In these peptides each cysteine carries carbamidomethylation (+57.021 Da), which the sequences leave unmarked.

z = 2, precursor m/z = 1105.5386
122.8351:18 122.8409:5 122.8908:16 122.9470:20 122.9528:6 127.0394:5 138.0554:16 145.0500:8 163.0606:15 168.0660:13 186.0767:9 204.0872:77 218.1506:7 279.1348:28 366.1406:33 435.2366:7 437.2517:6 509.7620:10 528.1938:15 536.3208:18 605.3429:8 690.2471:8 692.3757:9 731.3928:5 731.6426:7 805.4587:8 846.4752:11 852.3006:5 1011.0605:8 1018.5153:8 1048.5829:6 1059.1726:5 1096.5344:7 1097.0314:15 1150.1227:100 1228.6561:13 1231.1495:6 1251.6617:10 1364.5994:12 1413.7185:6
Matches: no confident match
Observed mass: 2209.063 Da

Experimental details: The enzyme used for digestion was trypsin. Mass spectrometer: Orbitrap Fusion Lumos. Fragmentation method: HCD.